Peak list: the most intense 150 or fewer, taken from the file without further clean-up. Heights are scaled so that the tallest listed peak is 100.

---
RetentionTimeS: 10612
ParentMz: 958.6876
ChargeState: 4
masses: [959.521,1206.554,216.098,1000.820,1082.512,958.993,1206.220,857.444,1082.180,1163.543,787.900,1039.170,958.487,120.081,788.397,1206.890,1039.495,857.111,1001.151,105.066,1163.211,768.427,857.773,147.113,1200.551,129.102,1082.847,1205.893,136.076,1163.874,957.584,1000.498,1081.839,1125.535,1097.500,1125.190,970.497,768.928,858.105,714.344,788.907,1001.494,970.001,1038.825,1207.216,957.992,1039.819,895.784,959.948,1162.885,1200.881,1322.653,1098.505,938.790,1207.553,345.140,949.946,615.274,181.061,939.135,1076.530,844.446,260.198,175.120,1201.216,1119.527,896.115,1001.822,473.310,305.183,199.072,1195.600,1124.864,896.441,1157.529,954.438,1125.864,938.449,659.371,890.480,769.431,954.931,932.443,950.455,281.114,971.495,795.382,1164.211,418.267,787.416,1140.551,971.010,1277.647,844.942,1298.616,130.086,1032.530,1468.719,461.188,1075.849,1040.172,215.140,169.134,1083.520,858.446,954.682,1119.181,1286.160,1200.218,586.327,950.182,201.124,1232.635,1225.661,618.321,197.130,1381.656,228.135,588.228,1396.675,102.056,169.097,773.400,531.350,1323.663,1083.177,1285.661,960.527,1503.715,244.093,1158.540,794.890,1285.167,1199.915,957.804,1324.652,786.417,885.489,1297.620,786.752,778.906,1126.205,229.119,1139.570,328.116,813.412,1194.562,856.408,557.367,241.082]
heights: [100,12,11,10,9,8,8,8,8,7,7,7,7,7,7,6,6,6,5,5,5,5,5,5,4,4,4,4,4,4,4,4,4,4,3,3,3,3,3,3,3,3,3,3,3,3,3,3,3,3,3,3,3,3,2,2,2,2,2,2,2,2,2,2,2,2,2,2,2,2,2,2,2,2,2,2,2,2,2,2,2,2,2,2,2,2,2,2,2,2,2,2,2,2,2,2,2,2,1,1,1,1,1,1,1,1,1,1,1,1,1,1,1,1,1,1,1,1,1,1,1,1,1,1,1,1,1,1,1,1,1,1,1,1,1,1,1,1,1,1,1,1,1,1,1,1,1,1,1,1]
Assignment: SQENEEDGEEDPDRYVC(cam)SGVPGRPPGLEEELTLK as its M+1 isotope
Estimated confidence: 90%
Also possible: none
Modified residues: carbamidomethylation on C17; Matched intensity: 34%; Backbone bonds with an ion: 15 of 33; Protein match: Presenilin-2 (PSEN2, P49810); Position in protein: 49-82; Protein's organism: Homo sapiens; Order taken from the database: S1-Q2, G8-E9, E10-D11, P12-D13, R14-V16, C17-V20, P21-R23, P24-L31
Ions assigned: imm. E = 102.06 | y(1)-H2O = 129.10 | y(1)-NH3 = 130.09 | imm. Y = 136.08 | y(1) = 147.11 | b(2)-NH3 = 199.07 | b(2) = 216.10 | y(2) = 260.20 | b(3)-NH3 = 328.12 | b(3) = 345.14 | b(5) = 588.23 | y(14)++ = 768.43 | y(14)++ 13C = 768.93 | y(14)++ 13C2 = 769.43 | y(21)+++ = 786.42 | y(21)+++ 13C = 786.75 | y(7)-NH3 = 844.45 | y(23)+++ = 857.11 | y(23)+++ 13C = 857.44 | y(23)+++ 13C2 = 857.77 | y(23)+++ 13C3 = 858.11 | y(25)+++ = 938.45 | y(25)+++ 13C = 938.79 | y(18)++ = 970.00 | y(18)++ 13C = 970.50 | y(27)+++ = 1000.50 | y(28)+++ = 1038.83 | y(29)+++ = 1081.84 | y(29)+++ 13C = 1082.18 | y(29)+++ 13C2 = 1082.51 | y(29)+++ 13C3 = 1082.85 | y(30)+++ = 1124.86 | y(30)+++ 13C = 1125.19 | b(31)+++ = 1157.53 | y(31)+++ = 1162.89 | y(31)+++ 13C = 1163.21 | y(31)+++ 13C2 = 1163.54 | y(31)+++ 13C3 = 1163.87 | y(32)+++ = 1205.89 | y(32)+++ 13C = 1206.22 | y(32)+++ 13C2 = 1206.55 | y(32)+++ 13C3 = 1206.89 | y(11) = 1225.66 | y(23)++ = 1285.17 | y(23)++ 13C = 1285.66 | y(23)++ 13C2 = 1286.16

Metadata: The sample was prepared from Homo sapiens. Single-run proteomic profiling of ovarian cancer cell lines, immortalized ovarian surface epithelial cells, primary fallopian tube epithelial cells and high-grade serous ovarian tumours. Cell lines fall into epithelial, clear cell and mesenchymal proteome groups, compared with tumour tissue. Sample conditions: material: cell line; strain: A2780. Enzyme: trypsin. The spectra were recorded with HCD fragmentation.